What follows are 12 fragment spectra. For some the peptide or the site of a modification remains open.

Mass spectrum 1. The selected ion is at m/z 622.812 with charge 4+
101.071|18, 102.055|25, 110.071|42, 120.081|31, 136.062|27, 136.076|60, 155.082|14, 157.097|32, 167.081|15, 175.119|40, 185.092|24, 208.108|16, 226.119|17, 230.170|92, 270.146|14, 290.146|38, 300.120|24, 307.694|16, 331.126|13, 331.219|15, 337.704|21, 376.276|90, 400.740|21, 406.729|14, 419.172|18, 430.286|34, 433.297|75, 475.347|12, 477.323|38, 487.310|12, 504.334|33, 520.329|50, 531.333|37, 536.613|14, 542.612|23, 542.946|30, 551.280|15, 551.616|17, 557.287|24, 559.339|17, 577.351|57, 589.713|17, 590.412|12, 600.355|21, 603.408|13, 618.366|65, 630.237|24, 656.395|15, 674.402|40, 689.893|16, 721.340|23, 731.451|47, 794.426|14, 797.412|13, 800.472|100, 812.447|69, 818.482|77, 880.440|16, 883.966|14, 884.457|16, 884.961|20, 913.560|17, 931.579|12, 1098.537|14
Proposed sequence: [TMT6plex]-TVTSLSLPSDGTGDSS[Phospho]PGSGK[TMT6plex] (possible, 60%); or [TMT6plex]-TVTSLSLPSDGTGDS[Phospho]SPGSGK[TMT6plex] (unlikely, 15%); or [TMT6plex]-TVTSLSLPS[Phospho]DGTGDSSPGSGK[TMT6plex] (unlikely, 15%); or [TMT6plex]-TVTSLSLPSDGT[Phospho]GDSSPGSGK[TMT6plex] (unlikely, 5%)
Marked peaks (best match): b6-H2O = 800.472, cleaved tag = 230.170, y1 = 376.276, b6 = 818.482, y2 = 433.297, b4 = 618.366, y4 = 577.351, y3 = 520.329, b5 = 731.451, y5 = 674.402, b3 = 531.333, b2 = 430.286, internal PS-CO = 157.097, internal PS = 185.092, internal PSD = 300.120, y5^2 = 337.704, b4-H2O = 600.355, y4-H2O = 559.339, b7-H2O = 913.560, internal PS-H2O = 167.081, b1 = 331.219, y5-H2O = 656.395, internal PG = 155.082, internal DGTG = 331.126

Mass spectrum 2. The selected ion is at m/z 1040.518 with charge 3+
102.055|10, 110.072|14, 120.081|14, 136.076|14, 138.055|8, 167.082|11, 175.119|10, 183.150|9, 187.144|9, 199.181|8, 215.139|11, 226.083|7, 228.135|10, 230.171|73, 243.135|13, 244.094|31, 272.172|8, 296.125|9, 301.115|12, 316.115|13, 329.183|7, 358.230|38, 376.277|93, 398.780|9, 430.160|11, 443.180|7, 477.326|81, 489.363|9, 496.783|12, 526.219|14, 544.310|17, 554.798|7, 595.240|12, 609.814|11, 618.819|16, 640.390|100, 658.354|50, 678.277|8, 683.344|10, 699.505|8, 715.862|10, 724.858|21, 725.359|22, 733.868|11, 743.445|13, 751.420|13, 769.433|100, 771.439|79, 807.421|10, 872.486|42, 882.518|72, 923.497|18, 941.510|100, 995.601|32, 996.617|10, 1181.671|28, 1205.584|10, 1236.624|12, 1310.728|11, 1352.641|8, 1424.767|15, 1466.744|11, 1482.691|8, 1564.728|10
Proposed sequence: [TMT6plex]-QWNLTS[Phospho]PSEETLNEGELLEYTK[TMT6plex] (probable, 95%)
Modified residues: a TMT 6/10/11-plex tag on the N-terminus, phosphorylation on S6 and a TMT 6/10/11-plex tag on K22
Calculated monoisotopic mass: 3118.5153 Da
Matched intensity: 73%
Marked peaks: y3 = 640.390, y4 = 769.433, b6-H3PO4 = 941.510, y1 = 376.277, y2 = 477.326, b4 = 771.439, cleaved tag = 230.171, y5 = 882.518, b3 = 658.354, b5 = 872.486, b1 = 358.230, y6 = 995.601, internal NE = 244.094, y8 = 1181.671, b2 = 544.310, immonium Y = 136.076, internal EGE = 316.115, internal EL = 243.135, y4-H2O = 751.420, a4 = 743.445, internal NEG = 301.115, internal NEGE = 430.160, internal LT = 215.139, immonium E = 102.055, internal NL = 228.135, internal LT-CO = 187.144, internal PSEE = 443.180, internal NE-H2O = 226.083, internal NLT = 329.183

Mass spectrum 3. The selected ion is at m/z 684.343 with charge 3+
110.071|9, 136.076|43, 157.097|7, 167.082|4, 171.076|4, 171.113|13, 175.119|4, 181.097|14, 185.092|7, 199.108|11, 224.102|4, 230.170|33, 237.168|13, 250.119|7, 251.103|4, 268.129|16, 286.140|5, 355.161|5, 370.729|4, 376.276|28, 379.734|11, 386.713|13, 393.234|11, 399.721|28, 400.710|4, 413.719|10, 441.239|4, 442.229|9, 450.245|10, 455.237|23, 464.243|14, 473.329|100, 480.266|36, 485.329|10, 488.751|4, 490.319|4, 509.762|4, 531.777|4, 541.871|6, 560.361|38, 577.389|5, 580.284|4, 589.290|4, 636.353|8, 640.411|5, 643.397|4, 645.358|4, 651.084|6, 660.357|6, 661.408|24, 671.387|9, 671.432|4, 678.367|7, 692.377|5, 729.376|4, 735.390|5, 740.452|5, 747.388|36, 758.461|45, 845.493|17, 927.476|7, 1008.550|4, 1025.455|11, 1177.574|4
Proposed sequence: [TMT6plex]-YSPTS[Phospho]PTYSPTSPK[TMT6plex] (confident, 98%)
Modified residues: a TMT 6/10/11-plex tag on the N-terminus, phosphorylation on S5 and a TMT 6/10/11-plex tag on K14
Calculated monoisotopic mass: 2050.0066 Da
Matched intensity: 69%
Marked peaks: y2 = 473.329, y5 = 758.461, immonium Y = 136.076, y3 = 560.361, b5-H3PO4 = 747.388, b2 = 480.266, cleaved tag = 230.170, y1 = 376.276, y4 = 661.408, y6 = 845.493, internal SPT-H2O = 268.129, internal PT-H2O = 181.097, y2^2 = 237.168, internal PT-CO = 171.113, internal PT = 199.108, b7-H2O = 1025.455, b1 = 393.234, y5^2 = 379.734, internal SP-CO = 157.097, b4 = 678.367, internal SP = 185.092, b4-H2O = 660.357, internal SPT = 286.140, y5-H2O = 740.452, internal SP-H2O = 167.082, y4-H2O = 643.397, y7 = 1008.550, internal YS = 251.103, y5-H2O^2 = 370.729

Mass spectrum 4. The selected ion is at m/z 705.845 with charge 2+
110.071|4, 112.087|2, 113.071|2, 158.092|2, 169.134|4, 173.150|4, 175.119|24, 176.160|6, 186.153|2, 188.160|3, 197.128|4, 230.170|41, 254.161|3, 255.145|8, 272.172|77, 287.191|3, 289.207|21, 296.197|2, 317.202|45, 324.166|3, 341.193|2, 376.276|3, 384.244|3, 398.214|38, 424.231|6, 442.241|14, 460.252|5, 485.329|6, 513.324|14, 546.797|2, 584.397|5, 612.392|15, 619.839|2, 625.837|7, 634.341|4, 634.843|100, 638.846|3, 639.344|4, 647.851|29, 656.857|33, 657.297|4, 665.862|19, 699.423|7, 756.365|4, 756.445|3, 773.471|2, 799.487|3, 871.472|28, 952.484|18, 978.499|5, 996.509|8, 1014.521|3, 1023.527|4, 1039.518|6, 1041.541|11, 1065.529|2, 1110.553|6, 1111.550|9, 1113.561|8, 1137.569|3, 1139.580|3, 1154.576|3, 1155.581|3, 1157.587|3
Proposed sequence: [TMT6plex]-SPVVSGDTS[Phospho]PR (confident, 98%)
Modified residues: a TMT 6/10/11-plex tag on the N-terminus and phosphorylation on S9
Calculated monoisotopic mass: 1409.6755 Da
Matched intensity: 53%
Marked peaks: y2 = 272.172, b1 = 317.202, cleaved tag = 230.170, prec-H3PO4^2 = 656.857, b7 = 871.472, y1 = 175.119, a1 = 289.207, b4 = 612.392, b3 = 513.324, y4-H3PO4 = 442.241, b9-H3PO4 = 1041.541, y2-NH3 = 255.145, y10-H3PO4 = 996.509, b5 = 699.423, a3 = 485.329, a4 = 584.397, internal PV-CO = 169.134, internal PV = 197.128, b6 = 756.445, y2-H2O = 254.161, internal PVV = 296.197, immonium R-NH3 = 112.087, y1-NH3 = 158.092, y3-H3PO4 = 341.193

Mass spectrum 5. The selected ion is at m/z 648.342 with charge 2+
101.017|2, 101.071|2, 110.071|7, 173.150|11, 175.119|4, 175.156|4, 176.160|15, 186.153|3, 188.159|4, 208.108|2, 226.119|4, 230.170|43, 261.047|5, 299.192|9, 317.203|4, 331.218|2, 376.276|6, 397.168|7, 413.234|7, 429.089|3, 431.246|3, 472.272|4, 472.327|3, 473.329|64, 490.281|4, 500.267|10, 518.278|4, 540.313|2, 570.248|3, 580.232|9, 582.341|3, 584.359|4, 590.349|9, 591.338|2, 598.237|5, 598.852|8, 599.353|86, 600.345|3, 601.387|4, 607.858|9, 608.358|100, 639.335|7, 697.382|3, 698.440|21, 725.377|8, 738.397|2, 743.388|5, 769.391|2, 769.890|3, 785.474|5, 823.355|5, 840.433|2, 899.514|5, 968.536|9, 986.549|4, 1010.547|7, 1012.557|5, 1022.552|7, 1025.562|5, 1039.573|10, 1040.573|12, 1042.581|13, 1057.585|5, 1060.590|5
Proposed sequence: [TMT6plex]-S[Phospho]NSPQPK[TMT6plex] (confident, 98%)
Modified residues: a TMT 6/10/11-plex tag on the N-terminus, phosphorylation on S1 and a TMT 6/10/11-plex tag on K7
Calculated monoisotopic mass: 1294.6688 Da
Matched intensity: 48%
Marked peaks: prec-H3PO4^2 = 599.353, y2 = 473.329, cleaved tag = 230.170, y4 = 698.440, b3-H3PO4 = 500.267, b3-H2O = 580.232, b5-H3PO4 = 725.377, b1 = 397.168, prec-H2O^2 = 639.335, b2-H3PO4 = 413.234, y1 = 376.276, y6 = 899.514, y5 = 785.474, b5 = 823.355, internal PQ = 226.119, y3-NH3 = 584.359, y3 = 601.387, a3 = 570.248, immonium Q = 101.071

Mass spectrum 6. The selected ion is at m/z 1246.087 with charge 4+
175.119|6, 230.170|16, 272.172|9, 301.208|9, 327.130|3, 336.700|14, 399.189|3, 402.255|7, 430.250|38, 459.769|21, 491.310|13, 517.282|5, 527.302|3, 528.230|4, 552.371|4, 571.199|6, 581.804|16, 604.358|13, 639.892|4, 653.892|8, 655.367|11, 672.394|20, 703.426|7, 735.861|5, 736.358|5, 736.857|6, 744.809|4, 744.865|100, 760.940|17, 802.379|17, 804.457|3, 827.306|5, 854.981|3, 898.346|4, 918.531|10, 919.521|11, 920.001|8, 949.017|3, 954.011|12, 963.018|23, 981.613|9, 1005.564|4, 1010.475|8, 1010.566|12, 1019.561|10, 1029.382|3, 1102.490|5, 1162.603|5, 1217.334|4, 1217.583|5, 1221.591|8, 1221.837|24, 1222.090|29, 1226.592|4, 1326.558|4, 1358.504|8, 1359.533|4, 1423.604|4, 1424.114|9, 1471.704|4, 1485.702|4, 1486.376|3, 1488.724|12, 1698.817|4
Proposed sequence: [TMT6plex]-AEPPK[TMT6plex]PEVVDSTESIPVSDEDS[Phospho]DAMVDDPNDEDFVPFRPR (probable, 85%); or [TMT6plex]-AEPPK[TMT6plex]PEVVDSTESIPVS[Phospho]DEDSDAMVDDPNDEDFVPFRPR (unlikely, 10%)
Modified residues: a TMT 6/10/11-plex tag on the N-terminus, a TMT 6/10/11-plex tag on K5 and phosphorylation on S22
Calculated monoisotopic mass: 4980.2942 Da
Matched intensity: 85%
Marked peaks (best match): y12^2 = 744.865, b2 = 430.250, prec-H3PO4^4 M+2 = 1222.090, prec-H3PO4^4 M+1 = 1221.837, b14^2 = 963.018, y7^2 = 459.769, y5 = 672.394, b10^2 = 760.940, y13^2 = 802.379, cleaved tag = 230.170, y9^2 = 581.804, y5^2 = 336.700, b5^2 = 491.310, b7^2 = 604.358, y12 = 1488.724, b14-H2O^2 = 954.011, y5-NH3 = 655.367, y7 = 918.531, b15^2 = 1019.561, y25-H3PO4^2 M+1 = 1424.114, y2 = 272.172, b1 = 301.208, b5 = 981.613, b8^2 = 653.892, y17^2 = 1010.475, prec-H3PO4^4 = 1221.591, b9^2 = 703.426, a2 = 402.255, y1 = 175.119, y12-NH3^2 M+1 = 736.857, internal PNDED = 571.199, y12-NH3^2 = 736.358, y9 = 1162.603, y19-H3PO4^2 = 1102.490, y12-H2O^2 = 735.861, y8^2 = 517.282, y12-NH3 = 1471.704, y25-H3PO4^2 = 1423.604, internal PVSDE = 528.230, internal PPK[TMT6plex] = 552.371, b11^2 = 804.457, internal DPN = 327.130, b12^2 = 854.981, internal PVSD = 399.189, b3 = 527.302

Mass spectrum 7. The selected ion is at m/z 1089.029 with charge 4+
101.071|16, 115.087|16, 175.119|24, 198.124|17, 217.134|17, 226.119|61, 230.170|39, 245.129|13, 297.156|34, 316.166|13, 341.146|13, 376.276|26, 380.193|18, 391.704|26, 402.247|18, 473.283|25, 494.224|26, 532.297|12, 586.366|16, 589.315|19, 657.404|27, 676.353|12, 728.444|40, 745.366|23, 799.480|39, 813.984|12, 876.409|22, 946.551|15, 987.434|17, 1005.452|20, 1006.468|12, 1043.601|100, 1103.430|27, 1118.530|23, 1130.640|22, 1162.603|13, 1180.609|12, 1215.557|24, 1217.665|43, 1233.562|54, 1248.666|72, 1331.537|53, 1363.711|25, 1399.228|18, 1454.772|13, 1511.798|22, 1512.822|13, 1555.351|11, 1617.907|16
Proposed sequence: [TMT6plex]-SSQGSS[Phospho]MEIDPQATEPGQLRPDDSLTVSSPFAAAIAGAVR (probable, 90%); or [TMT6plex]-SSQGS[Phospho]SMEIDPQATEPGQLRPDDSLTVSSPFAAAIAGAVR (unlikely, 10%)
Modified residues: a TMT 6/10/11-plex tag on the N-terminus and phosphorylation on S6
Calculated monoisotopic mass: 4352.0835 Da
Matched intensity: 81%
Marked peaks (best match): y11 = 1043.601, y25^2 = 1248.666, internal PQ = 226.119, b10-H3PO4 = 1233.562, b10 = 1331.537, y13 = 1217.665, y8 = 728.444, cleaved tag = 230.170, y9 = 799.480, internal PQA = 297.156, b8 = 1103.430, y7 = 657.404, y5 = 473.283, y27^2 = 1363.711, y1 = 175.119, b6-H3PO4 = 745.366, b9-H3PO4 = 1118.530, y12 = 1130.640, b7-H3PO4 = 876.409, y30^2 = 1511.798, b8-H3PO4 = 1005.452, b4 = 589.315, y28^2 = 1399.228, y4 = 402.247, internal PF-CO = 217.134, internal PQ-CO = 198.124, y17 = 1617.907, immonium Q = 101.071, y6 = 586.366, y10 = 946.551, internal PF = 245.129, internal PFA = 316.166, internal DPQ = 341.146, b3 = 532.297, b5 = 676.353

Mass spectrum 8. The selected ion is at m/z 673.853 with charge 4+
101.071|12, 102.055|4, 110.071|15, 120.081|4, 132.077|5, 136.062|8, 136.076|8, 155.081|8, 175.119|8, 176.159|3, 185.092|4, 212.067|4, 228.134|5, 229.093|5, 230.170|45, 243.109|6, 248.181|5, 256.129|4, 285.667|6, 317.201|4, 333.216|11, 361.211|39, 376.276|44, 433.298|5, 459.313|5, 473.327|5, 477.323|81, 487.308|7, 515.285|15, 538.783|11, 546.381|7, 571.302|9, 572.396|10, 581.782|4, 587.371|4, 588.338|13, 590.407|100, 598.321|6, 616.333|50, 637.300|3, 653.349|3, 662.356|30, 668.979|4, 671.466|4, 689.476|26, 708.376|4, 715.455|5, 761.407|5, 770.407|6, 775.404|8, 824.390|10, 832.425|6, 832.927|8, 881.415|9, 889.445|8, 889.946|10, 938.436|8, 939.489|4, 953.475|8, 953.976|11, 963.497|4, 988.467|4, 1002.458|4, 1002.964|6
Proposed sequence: [TMT6plex]-MPGTPGTGGRLS[Phospho]PENNQVLTK[TMT6plex] (confident, 98%)
Modified residues: a TMT 6/10/11-plex tag on the N-terminus, phosphorylation on S12 and a TMT 6/10/11-plex tag on K21
Calculated monoisotopic mass: 2691.3821 Da
Matched intensity: 80%
Marked peaks: y3 = 590.407, y2 = 477.323, b4 = 616.333, cleaved tag = 230.170, y1 = 376.276, b1 = 361.211, b12-H3PO4^2 = 662.356, y4 = 689.476, b3 = 515.285, a4 = 588.338, immonium Q = 101.071, a1 = 333.216, b17-H3PO4^2 M+1 = 953.976, b16-H3PO4^2 M+1 = 889.946, b14^2 = 824.390, y3-H2O = 572.396, b15^2 = 881.415, b10^2 = 571.302, internal PG = 155.081, b16^2 = 938.436, b14-H3PO4^2 = 775.404, b15-H3PO4^2 M+1 = 832.927, b17-H3PO4^2 = 953.475, b16-H3PO4^2 = 889.445, b4-H2O = 598.321, b17^2 M+1 = 1002.964, b15-H3PO4^2 = 832.425, b6 = 770.407, internal NQ = 243.109, internal NN = 229.093, internal QV = 228.134, y2-H2O = 459.313, b17^2 = 1002.458, internal PGT = 256.129, immonium E = 102.055, y4-H2O = 671.466

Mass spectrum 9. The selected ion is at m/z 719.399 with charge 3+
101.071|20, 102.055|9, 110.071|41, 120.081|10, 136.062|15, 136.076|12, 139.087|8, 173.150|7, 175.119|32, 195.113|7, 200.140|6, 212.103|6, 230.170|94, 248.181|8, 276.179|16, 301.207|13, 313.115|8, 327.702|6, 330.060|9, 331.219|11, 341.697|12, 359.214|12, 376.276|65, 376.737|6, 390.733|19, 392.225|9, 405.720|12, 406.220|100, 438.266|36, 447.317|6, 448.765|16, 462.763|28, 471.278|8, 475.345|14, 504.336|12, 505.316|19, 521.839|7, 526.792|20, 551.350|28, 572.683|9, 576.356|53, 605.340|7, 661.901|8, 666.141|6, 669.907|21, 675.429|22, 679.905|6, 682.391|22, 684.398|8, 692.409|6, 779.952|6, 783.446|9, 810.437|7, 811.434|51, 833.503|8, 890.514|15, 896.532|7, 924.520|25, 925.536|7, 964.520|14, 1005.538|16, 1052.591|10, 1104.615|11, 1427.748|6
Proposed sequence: [TMT6plex]-AHLMEIQVNGGTVAEK[TMT6plex] at M+1 (probable, 90%)
Modified residues: a TMT 6/10/11-plex tag on the N-terminus and a TMT 6/10/11-plex tag on K16
Calculated monoisotopic mass: 2154.1873 Da
Matched intensity: 62%
Marked peaks: b5^2 = 406.220, cleaved tag = 230.170, y1 = 376.276, y3 = 576.356, b5 = 811.434, immonium H = 110.071, b2 = 438.266, b6^2 = 462.763, b3 = 551.350, b6 = 924.520, y4 = 675.429, b4 = 682.391, b7^2 = 526.792, immonium Q = 101.071, y2 = 505.316, b3^2 = 276.179, y7 = 890.514, b1 = 301.207, b4^2 = 341.697, immonium E = 102.055, y6 = 833.503

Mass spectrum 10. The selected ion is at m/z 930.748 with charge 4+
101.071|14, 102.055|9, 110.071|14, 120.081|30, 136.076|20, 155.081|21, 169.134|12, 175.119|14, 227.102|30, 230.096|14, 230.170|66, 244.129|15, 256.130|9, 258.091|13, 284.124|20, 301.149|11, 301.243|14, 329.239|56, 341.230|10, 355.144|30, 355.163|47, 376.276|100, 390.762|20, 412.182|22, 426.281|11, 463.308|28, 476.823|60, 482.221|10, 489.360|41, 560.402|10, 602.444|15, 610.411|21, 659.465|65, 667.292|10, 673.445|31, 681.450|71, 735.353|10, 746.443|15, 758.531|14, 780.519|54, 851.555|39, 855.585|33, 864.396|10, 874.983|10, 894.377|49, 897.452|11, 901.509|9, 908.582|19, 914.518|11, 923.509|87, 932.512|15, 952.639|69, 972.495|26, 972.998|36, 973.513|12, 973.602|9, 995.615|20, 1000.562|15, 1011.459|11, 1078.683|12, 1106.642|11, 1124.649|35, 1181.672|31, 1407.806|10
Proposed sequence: [TMT6plex]-VPLAAVAGSEGPEQLQPPC[Carbamidomethyl]PSQTGS[Phospho]PPVGLIK[TMT6plex] (likely, 80%); or [TMT6plex]-VPLAAVAGSEGPEQLQPPC[Carbamidomethyl]PS[Phospho]QTGSPPVGLIK[TMT6plex] (unlikely, 10%); or [TMT6plex]-VPLAAVAGSEGPEQLQPPC[Carbamidomethyl]PSQT[Phospho]GSPPVGLIK[TMT6plex] (unlikely, 5%)
Marked peaks (best match): y1 = 376.276, y16-H3PO4^2 = 923.509, b5 = 681.450, y7 = 952.639, cleaved tag = 230.170, y4 = 659.465, y7^2 = 476.823, b1 = 329.239, b6 = 780.519, internal PEQ = 355.163, y2 = 489.360, b7 = 851.555, y16^2 M+1 = 972.998, b10 = 1124.649, y6 = 855.585, b11 = 1181.672, internal PPC[Carbamidomethyl] = 355.144, internal PE = 227.102, y16^2 = 972.495, internal GPEQ = 412.182, b4 = 610.411, internal GP = 155.081, b9 = 995.615, internal EGP = 284.124, b8 = 908.582, y3 = 602.444, y13-H3PO4^2 = 746.443, a1 = 301.243, y5 = 758.531, internal PC[Carbamidomethyl]-CO = 230.096, immonium Q = 101.071, internal PC[Carbamidomethyl] = 258.091, y9-H3PO4 = 1078.683, b10-H2O = 1106.642, y15-H3PO4^2 = 874.983, immonium E = 102.055

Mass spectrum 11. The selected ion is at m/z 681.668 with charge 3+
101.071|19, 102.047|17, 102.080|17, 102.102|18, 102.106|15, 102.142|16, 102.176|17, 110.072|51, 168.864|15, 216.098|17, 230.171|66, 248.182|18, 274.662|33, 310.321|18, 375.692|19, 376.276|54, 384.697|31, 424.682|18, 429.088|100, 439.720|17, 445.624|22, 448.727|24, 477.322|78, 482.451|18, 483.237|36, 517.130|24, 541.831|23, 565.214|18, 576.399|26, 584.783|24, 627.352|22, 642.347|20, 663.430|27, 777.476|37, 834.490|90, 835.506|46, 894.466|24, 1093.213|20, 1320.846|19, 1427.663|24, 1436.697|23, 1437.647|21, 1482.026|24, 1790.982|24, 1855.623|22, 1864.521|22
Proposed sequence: [TMT6plex]-ASSHS[Phospho]SQSQGGGSVTK[TMT6plex] (unlikely, 35%); or [TMT6plex]-ASS[Phospho]HSSQSQGGGSVTK[TMT6plex] (unlikely, 30%); or [TMT6plex]-AS[Phospho]SHSSQSQGGGSVTK[TMT6plex] (unlikely, 20%); or [TMT6plex]-ASSHSS[Phospho]QSQGGGSVTK[TMT6plex] (unlikely, 10%)
Marked peaks (best match): y7 = 834.490, y2 = 477.322, cleaved tag = 230.171, y1 = 376.276, immonium H = 110.072, y6 = 777.476, b6-H3PO4^2 = 384.697, y4 = 663.430, y3 = 576.399, b7-H3PO4^2 = 448.727, b10-H3PO4^2 = 584.783, immonium Q = 101.071, b6-H2O^2 = 424.682

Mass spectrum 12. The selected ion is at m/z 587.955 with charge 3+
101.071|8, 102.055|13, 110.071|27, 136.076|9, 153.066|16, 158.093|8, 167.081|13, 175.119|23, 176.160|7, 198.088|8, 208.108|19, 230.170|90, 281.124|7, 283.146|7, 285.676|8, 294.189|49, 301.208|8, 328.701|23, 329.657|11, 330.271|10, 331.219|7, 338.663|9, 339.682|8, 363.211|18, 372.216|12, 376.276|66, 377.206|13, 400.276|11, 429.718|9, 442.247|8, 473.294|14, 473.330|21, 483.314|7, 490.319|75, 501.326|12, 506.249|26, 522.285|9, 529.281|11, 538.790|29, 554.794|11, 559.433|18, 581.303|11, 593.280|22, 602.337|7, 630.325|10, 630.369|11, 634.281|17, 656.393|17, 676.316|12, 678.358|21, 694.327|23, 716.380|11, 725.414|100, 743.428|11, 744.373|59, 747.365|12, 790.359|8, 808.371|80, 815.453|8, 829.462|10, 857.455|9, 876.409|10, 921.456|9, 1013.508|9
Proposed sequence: [TMT6plex]-M[Oxidation]ESTNLSS[Phospho]PNK[TMT6plex] (confident, 98%)
Modified residues: a TMT 6/10/11-plex tag on the N-terminus, oxidation on M1, phosphorylation on S8 and a TMT 6/10/11-plex tag on K11
Calculated monoisotopic mass: 1760.8422 Da
Matched intensity: 53%
Marked peaks: cleaved tag = 230.170, b5 = 808.371, y2 = 490.319, y1 = 376.276, b5-CH4SO = 744.373, y3^2 = 294.189, b2 = 506.249, y4-H3PO4^2 = 328.701, b4 = 694.327, b3 = 593.280, y4-H3PO4 = 656.393, y2-NH3 = 473.294, b1 = 377.206, immonium E = 102.055, b4-H2O = 676.316, y5-H3PO4^2 = 372.216, b3-CH4SO = 529.281, y5-H3PO4 = 743.428, b6 = 921.456, b6-CH4SO = 857.455, b2-CH4SO = 442.247, y3-NH3^2 = 285.676, b5-H2O = 790.359

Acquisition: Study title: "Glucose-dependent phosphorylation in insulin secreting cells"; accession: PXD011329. This one is from Rattus norvegicus. The study asks how glucose stimulation changes protein phosphorylation and kinase activity over time in insulin-secreting rat beta-cells. INS-1E cells were exposed to high glucose (16.7 mM) or kept at low glucose (2.5 mM) for 5, 30 and 60 min. Samples were TMT10plex-multiplexed, so each run holds several conditions, and both phospho-enriched and non-enriched fractions were analysed. RIPA lysis, TCEP reduction, iodoacetamide alkylation, methanol/chloroform precipitation, trypsin/LysC digestion, TMT10plex labelling and pooling, TiO2 phosphopeptide enrichment; nano RP-LC MS/MS on an LTQ Orbitrap Elite with C18 PepMap columns. The enzyme used for digestion was trypsin. Data acquired on LTQ Orbitrap Elite.